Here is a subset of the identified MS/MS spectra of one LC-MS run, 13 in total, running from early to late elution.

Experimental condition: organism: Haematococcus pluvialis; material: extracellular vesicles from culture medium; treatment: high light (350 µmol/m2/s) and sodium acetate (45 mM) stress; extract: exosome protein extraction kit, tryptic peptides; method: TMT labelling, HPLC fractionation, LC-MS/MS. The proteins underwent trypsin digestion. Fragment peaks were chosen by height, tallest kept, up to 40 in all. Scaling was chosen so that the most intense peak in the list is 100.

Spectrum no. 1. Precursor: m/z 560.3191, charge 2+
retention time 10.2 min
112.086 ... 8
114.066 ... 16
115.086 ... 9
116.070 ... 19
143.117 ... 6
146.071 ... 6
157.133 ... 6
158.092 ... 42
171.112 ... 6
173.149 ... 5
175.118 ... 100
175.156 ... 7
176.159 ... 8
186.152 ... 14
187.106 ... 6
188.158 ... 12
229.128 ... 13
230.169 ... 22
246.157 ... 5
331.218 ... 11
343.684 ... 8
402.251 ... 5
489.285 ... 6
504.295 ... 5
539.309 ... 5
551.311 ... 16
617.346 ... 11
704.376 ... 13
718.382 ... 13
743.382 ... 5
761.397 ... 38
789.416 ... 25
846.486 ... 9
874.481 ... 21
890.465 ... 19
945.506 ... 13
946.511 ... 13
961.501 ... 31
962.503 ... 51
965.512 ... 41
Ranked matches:
1. (tmt)-TASQSGLAR (0.99)
Calculated monoisotopic mass: 1118.6247 Da
Annotation: 112.09 -> imm R-NH3, 143.12 -> internal-GL-CO, 158.09 -> y1-NH3, 171.11 -> internal-GL, 175.12 -> y1, 229.13 -> y2-NH3, 230.17 -> cleaved tag, 246.16 -> y2, 331.22 -> b1, 402.25 -> b2, 489.29 -> b3, 551.31 -> precursor-H2O++, 617.35 -> b4, 704.38 -> b5, 718.38 -> y7, 743.38 -> b6-H2O, 761.40 -> b6, 789.42 -> y8, 846.49 -> a7, 874.48 -> b7, 945.51 -> b8, 946.51 -> b8 isotope

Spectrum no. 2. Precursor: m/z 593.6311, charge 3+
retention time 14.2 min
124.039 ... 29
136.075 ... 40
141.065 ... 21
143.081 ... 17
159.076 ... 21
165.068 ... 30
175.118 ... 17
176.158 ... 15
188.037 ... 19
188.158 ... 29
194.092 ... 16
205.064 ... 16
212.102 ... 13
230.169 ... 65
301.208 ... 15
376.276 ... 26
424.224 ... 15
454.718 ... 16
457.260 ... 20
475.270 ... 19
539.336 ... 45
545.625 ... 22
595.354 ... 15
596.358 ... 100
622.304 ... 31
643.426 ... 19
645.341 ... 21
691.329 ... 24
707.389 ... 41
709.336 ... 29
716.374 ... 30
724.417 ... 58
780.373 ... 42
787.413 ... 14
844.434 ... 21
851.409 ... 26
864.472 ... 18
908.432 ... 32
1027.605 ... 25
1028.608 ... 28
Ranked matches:
1. (tmt)-ASSM(ox)SAAGM(ox)QGYK(tmt) (0.99)
Calculated monoisotopic mass: 1777.8745 Da
Annotation: 136.08 -> imm Y, 141.07 -> internal-SA-H2O, 143.08 -> internal-AA, 159.08 -> internal-SA, 205.06 -> internal-GM(ox), 230.17 -> cleaved tag, 301.21 -> b1, 376.28 -> y1, 457.26 -> b3-H2O, 475.27 -> b3, 539.34 -> y2, 596.36 -> y3, 622.30 -> b4, 645.34 -> b5-CH4SO, 691.33 -> b5-H2O, 707.39 -> y4-NH3, 709.34 -> b5, 716.37 -> b6-CH4SO, 724.42 -> y4, 780.37 -> b6, 787.41 -> b7-CH4SO, 844.43 -> b8-CH4SO, 851.41 -> b7, 864.47 -> y6-CH4SO, 908.43 -> b8

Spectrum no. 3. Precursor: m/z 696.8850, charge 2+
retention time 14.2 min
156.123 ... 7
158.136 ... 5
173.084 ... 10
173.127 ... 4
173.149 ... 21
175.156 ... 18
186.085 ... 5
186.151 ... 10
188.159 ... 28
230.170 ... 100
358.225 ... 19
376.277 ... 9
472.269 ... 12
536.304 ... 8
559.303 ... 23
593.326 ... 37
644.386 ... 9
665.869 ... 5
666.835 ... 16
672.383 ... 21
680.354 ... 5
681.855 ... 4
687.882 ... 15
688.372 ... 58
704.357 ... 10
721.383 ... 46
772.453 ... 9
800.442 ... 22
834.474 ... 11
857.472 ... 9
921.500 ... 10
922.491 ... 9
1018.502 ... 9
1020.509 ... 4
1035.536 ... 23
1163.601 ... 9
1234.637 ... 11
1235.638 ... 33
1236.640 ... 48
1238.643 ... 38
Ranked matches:
1. (tmt)-QNSIQGC(cam)K(tmt) (0.99)
Calculated monoisotopic mass: 1391.7597 Da
Annotation: 186.09 -> internal-QG, 230.17 -> cleaved tag, 358.23 -> b1, 376.28 -> y1, 472.27 -> b2, 536.30 -> y2, 559.30 -> b3, 593.33 -> y3, 644.39 -> a4, 672.38 -> b4, 687.88 -> precursor-H2O++, 688.37 -> precursor-NH3++, 704.36 -> y4-NH3, 721.38 -> y4, 772.45 -> a5, 800.44 -> b5, 834.47 -> y5, 857.47 -> b6, 921.50 -> y6, 1018.50 -> y7-NH3, 1035.54 -> y7

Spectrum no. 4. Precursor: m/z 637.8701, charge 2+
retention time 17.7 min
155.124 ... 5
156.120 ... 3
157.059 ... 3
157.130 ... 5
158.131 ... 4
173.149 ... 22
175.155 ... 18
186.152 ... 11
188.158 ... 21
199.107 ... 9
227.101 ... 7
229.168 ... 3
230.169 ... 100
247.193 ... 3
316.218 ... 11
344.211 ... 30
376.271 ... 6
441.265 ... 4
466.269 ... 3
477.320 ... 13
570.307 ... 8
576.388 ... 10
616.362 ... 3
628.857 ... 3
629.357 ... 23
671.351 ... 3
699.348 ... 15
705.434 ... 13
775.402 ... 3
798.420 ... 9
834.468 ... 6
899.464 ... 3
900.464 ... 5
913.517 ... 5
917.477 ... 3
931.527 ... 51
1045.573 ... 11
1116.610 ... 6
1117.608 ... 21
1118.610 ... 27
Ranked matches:
1. (tmt)-NPEEVTK(tmt) (0.99)
Calculated monoisotopic mass: 1273.7284 Da
Annotation: 199.11 -> internal-PE-CO, 227.10 -> internal-PE, 230.17 -> cleaved tag, 316.22 -> a1, 344.21 -> b1, 376.27 -> y1, 441.27 -> b2, 466.27 -> y6++, 477.32 -> y2, 570.31 -> b3, 576.39 -> y3, 628.86 -> precursor-H2O++, 629.36 -> precursor-NH3++, 671.35 -> a4, 699.35 -> b4, 705.43 -> y4, 798.42 -> b5, 834.47 -> y5, 899.46 -> b6, 913.52 -> y6-H2O, 931.53 -> y6

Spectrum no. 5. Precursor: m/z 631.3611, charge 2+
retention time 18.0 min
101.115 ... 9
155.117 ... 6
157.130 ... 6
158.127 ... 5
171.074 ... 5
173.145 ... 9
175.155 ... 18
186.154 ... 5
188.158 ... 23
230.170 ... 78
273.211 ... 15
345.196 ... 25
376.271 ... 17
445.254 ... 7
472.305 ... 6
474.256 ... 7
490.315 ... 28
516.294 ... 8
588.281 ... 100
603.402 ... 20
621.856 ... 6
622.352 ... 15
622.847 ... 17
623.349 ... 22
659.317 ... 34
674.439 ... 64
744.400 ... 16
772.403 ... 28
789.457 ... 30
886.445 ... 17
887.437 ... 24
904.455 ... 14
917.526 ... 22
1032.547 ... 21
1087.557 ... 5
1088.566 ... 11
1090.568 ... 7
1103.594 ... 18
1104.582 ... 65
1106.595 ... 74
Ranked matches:
1. (tmt)-DQDALNK(tmt) (0.99)
Calculated monoisotopic mass: 1260.7080 Da
Annotation: 230.17 -> cleaved tag, 345.20 -> b1, 376.27 -> y1, 445.25 -> a2, 472.31 -> y2-H2O, 490.32 -> y2, 588.28 -> b3, 603.40 -> y3, 622.35 -> precursor-H2O++, 622.85 -> precursor-NH3++, 623.35 -> precursor-NH3++ isotope, 659.32 -> b4, 674.44 -> y4, 772.40 -> b5, 789.46 -> y5, 886.45 -> b6, 917.53 -> y6

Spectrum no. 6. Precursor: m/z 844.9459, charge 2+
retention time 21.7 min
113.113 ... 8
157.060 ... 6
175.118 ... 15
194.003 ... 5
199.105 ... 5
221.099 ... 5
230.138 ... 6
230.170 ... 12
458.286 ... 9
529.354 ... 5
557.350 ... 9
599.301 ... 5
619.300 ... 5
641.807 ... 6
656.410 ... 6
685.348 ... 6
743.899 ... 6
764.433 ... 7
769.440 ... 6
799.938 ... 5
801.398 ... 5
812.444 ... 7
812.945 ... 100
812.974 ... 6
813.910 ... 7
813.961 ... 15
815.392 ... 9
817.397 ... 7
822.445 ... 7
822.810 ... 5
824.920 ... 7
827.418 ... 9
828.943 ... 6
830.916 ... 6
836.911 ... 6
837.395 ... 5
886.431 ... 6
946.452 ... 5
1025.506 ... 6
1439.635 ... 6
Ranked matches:
1. (tmt)-EVVVM(ox)ANPETQAR (0.99)
Calculated monoisotopic mass: 1687.8766 Da
Annotation: 175.12 -> y1, 230.17 -> cleaved tag, 458.29 -> b2, 529.35 -> a3, 557.35 -> b3, 656.41 -> b4, 812.95 -> precursor-CH4SO++, 815.39 -> y7, 886.43 -> y8

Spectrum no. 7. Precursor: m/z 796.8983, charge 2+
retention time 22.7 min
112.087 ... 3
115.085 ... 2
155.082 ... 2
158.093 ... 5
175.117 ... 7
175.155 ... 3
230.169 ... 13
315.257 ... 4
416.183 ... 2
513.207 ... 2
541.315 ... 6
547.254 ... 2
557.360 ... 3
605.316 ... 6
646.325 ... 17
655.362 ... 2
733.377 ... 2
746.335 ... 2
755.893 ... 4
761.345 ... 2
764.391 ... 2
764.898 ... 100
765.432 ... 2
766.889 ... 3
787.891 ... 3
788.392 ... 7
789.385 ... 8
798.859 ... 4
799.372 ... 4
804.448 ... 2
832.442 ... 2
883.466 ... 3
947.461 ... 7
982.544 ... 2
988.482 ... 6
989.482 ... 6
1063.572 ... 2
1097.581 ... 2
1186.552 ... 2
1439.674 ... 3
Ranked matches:
1. (tmt)-IM(ox)DNIDVNGNSR (0.90)
Calculated monoisotopic mass: 1591.7827 Da
Annotation: 112.09 -> imm R-NH3, 158.09 -> y1-NH3, 175.12 -> y1, 230.17 -> cleaved tag, 315.26 -> a1, 416.18 -> y4-NH3, 541.32 -> b3-CH4SO, 547.25 -> y5, 605.32 -> b3, 646.33 -> y6, 655.36 -> b4-CH4SO, 761.35 -> y7, 764.90 -> precursor-CH4SO++, 787.89 -> precursor-H2O++, 788.39 -> precursor-NH3++, 804.45 -> a5, 832.44 -> b5, 883.47 -> b6-CH4SO, 947.46 -> b6, 988.48 -> y9, 989.48 -> y9 isotope

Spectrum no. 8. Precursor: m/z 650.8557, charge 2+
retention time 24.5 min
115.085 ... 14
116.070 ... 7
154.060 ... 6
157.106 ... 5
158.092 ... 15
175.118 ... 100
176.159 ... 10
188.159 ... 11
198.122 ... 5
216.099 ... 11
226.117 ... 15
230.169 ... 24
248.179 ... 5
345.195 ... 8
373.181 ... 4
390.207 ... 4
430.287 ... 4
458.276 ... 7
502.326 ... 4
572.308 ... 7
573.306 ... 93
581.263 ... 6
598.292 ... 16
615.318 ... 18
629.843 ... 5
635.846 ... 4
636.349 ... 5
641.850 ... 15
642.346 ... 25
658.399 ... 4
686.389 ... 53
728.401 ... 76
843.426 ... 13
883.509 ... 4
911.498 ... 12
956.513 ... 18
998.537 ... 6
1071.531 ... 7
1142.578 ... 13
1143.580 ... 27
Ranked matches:
1. (tmt)-DLDLPQSQR (0.99)
Calculated monoisotopic mass: 1299.6986 Da
Annotation: 157.11 -> y1-H2O, 158.09 -> y1-NH3, 175.12 -> y1, 198.12 -> internal-PQ-CO, 216.10 -> internal-QS, 226.12 -> internal-PQ, 230.17 -> cleaved tag, 345.20 -> b1, 373.18 -> y3-NH3, 390.21 -> y3, 430.29 -> a2, 458.28 -> b2, 573.31 -> b3, 598.29 -> y5-NH3, 615.32 -> y5, 641.85 -> precursor-H2O++, 642.35 -> precursor-NH3++, 686.39 -> b4, 728.40 -> y6, 843.43 -> y7, 883.51 -> a6, 911.50 -> b6, 956.51 -> y8, 998.54 -> b7

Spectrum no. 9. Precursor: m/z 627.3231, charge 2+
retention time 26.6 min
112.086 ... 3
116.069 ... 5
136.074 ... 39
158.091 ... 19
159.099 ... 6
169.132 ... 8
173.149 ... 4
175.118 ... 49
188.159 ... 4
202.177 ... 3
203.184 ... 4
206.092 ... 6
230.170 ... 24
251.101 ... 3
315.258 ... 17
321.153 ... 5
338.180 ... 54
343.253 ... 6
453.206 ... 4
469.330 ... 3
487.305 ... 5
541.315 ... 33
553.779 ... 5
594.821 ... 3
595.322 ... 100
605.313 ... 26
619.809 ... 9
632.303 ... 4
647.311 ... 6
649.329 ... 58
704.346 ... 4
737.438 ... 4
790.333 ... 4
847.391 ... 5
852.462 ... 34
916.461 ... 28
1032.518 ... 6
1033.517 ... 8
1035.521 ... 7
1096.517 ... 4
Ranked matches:
1. (tmt)-IM(ox)DPVDYR (0.99)
Calculated monoisotopic mass: 1252.6325 Da
Annotation: 112.09 -> imm R-NH3, 136.07 -> imm Y, 158.09 -> y1-NH3, 175.12 -> y1, 230.17 -> cleaved tag, 315.26 -> a1, 321.15 -> y2-NH3, 338.18 -> y2, 343.25 -> b1, 453.21 -> y3, 541.32 -> b3-CH4SO, 595.32 -> precursor-CH4SO++, 605.31 -> b3, 632.30 -> y5-NH3, 649.33 -> y5, 737.44 -> b5-CH4SO, 847.39 -> y7-CH4SO, 852.46 -> b6-CH4SO, 916.46 -> b6

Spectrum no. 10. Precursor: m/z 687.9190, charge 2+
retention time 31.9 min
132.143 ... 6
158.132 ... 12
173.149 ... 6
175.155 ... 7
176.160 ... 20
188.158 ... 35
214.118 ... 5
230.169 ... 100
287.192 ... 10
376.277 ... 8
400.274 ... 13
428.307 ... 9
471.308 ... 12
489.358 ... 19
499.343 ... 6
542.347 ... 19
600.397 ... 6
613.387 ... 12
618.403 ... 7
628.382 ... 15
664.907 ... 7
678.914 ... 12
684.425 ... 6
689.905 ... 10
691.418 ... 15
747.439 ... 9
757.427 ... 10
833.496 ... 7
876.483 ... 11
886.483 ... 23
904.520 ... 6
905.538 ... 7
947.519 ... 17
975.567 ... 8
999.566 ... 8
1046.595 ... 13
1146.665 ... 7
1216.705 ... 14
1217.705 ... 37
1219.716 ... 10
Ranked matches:
1. (tmt)-GIAAAASDLK(tmt) (0.99)
Calculated monoisotopic mass: 1373.8284 Da
Annotation: 214.12 -> internal-AAA, 230.17 -> cleaved tag, 287.19 -> b1, 376.28 -> y1, 400.27 -> b2, 471.31 -> b3, 489.36 -> y2, 542.35 -> b4, 613.39 -> b5, 678.91 -> precursor-H2O++, 684.43 -> b6, 691.42 -> y4, 833.50 -> y6, 886.48 -> b8, 904.52 -> y7, 975.57 -> y8, 999.57 -> b9

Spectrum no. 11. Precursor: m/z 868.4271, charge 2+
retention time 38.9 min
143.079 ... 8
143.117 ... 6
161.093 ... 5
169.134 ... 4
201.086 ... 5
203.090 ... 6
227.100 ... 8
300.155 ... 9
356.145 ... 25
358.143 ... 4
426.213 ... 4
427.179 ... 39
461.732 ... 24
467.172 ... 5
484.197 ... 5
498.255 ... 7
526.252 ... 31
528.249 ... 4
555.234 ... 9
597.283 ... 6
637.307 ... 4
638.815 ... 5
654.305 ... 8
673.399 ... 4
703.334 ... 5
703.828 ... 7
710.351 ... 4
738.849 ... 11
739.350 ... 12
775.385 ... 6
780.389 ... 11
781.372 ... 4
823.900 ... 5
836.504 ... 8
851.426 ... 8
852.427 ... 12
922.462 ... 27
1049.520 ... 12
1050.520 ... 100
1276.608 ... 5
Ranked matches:
1. (tmt)-SMFGGAAAQPEEAVAA (0.90)
Calculated monoisotopic mass: 1734.8450 Da
Annotation: 161.09 -> y2, 300.16 -> internal-EAV, 356.15 -> internal-PEE, 427.18 -> internal-PEEA, 526.25 -> internal-PEEAV, 597.28 -> internal-PEEAVA, 780.39 -> b6, 851.43 -> b7, 922.46 -> b8, 1050.52 -> b9, 1276.61 -> b11

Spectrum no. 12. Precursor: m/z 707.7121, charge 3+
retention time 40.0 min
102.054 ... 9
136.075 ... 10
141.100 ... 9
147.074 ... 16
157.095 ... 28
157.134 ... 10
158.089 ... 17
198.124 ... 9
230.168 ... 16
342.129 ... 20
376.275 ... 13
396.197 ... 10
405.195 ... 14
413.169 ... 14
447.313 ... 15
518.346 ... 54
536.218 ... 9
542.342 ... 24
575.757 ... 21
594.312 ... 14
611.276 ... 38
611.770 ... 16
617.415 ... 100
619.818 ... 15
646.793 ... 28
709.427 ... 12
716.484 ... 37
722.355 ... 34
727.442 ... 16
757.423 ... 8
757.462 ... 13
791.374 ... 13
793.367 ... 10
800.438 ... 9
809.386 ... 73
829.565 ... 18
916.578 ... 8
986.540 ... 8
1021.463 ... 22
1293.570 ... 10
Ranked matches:
1. (tmt)-YEAESPDEAALVVAAK(tmt) (0.90)
Calculated monoisotopic mass: 2120.1407 Da
Annotation: 102.05 -> imm E, 136.08 -> imm Y, 230.17 -> cleaved tag, 342.13 -> internal-PDE, 376.28 -> y1, 447.31 -> y2, 518.35 -> y3, 617.42 -> y4, 716.48 -> y5, 722.36 -> b4, 791.37 -> b5-H2O, 800.44 -> y14++, 809.39 -> b5, 829.57 -> y6, 1021.46 -> b7

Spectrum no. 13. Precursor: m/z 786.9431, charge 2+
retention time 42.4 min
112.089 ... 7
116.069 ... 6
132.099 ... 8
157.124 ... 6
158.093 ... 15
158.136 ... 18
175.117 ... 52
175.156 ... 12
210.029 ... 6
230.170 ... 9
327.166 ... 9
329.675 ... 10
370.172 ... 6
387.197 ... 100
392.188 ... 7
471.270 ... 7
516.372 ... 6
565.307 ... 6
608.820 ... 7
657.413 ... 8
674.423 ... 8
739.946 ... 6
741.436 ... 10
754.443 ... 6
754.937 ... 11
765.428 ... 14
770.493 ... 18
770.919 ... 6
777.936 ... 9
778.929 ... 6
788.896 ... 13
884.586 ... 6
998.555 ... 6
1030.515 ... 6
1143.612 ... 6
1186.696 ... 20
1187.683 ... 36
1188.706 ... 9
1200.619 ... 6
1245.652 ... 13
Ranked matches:
1. (tmt)-VTINLLSTDPDR (0.99)
Calculated monoisotopic mass: 1571.8722 Da
Annotation: 158.09 -> y1-NH3, 175.12 -> y1, 230.17 -> cleaved tag, 370.17 -> y3-NH3, 387.20 -> y3, 657.41 -> b4, 770.49 -> b5, 777.94 -> precursor-H2O++, 1030.52 -> y9, 1143.61 -> y10, 1186.70 -> b9